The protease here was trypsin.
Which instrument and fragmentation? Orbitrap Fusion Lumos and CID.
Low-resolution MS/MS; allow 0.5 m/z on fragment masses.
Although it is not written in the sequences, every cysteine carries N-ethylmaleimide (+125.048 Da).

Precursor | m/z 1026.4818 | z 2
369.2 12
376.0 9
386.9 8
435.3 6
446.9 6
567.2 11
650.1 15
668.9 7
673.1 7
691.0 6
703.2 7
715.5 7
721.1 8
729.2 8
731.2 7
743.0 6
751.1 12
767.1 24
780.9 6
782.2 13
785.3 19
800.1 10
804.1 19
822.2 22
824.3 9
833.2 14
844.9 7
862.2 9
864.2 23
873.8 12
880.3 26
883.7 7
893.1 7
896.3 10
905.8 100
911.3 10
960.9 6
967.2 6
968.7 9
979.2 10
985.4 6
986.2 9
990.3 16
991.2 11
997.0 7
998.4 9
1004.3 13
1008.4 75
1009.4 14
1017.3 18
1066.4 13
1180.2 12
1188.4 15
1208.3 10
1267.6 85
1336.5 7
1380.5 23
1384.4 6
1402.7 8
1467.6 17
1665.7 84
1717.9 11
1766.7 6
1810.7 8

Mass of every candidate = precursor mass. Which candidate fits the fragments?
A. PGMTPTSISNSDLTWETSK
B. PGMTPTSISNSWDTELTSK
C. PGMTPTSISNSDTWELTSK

Choose A, PGMTPTSISNSDLTWETSK.

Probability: 0.99
Assigned peaks: 369.2 is b4-H2O, 386.9 is b4, 567.2 is b6-H2O, 650.1 is y5, 691.0 is y12++, 751.1 is y6, 767.1 is b8-H2O, 785.3 is b8, 824.3 is y15-H2O++, 833.2 is y15++, 864.2 is y7, 883.7 is y16++, 979.2 is y8, 986.2 is b10, 1017.3 is precursor-H2O++, 1066.4 is y9, 1180.2 is y10, 1188.4 is b12, 1267.6 is y11, 1380.5 is y12, 1384.4 is b14-H2O, 1402.7 is b14, 1467.6 is y13, 1665.7 is y15, 1717.9 is b16, 1766.7 is y16